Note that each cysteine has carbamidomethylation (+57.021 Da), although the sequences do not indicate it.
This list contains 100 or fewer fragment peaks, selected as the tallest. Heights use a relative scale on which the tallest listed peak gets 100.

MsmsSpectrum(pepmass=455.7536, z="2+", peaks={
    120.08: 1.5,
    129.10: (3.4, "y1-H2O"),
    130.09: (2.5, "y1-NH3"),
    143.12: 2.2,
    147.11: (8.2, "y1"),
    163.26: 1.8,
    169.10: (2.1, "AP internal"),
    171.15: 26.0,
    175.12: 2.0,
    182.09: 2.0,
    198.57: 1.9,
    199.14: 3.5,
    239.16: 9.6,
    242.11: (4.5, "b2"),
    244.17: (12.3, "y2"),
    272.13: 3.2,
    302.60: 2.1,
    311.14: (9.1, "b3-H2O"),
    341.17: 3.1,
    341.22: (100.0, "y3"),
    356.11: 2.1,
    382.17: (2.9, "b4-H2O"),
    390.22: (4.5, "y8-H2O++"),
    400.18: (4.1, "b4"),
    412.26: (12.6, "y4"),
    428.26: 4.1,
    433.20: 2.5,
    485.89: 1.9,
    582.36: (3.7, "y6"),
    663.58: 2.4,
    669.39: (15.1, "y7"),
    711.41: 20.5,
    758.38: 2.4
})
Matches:
  [Acetyl]-AQSAVAPPK - 99%
PTMs: acetylation on the N-terminus
Calculated monoisotopic mass: 909.4920 Da
Precursor mass error: +0.7 ppm
Explained intensity: 66%
Bond coverage: 7 of 8
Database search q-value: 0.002
Protein match: Mitochondrial 2-oxoglutarate/malate carrier protein (LOC113497226, A0A7E5VVW4)
Organism: Trichoplusia ni
Measured neutral mass: 909.493 Da
Order not shown by the fragments: A1-Q2

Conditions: The study's record names Spodoptera frugiperda and Trichoplusia ni. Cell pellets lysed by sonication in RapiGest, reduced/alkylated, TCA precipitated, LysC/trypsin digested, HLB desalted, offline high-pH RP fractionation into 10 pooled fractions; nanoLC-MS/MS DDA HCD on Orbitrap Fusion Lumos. Digestion enzyme: trypsin. The peak lists were processed by MaxQuant, which moves fragments of known charge to their 1+ m/z.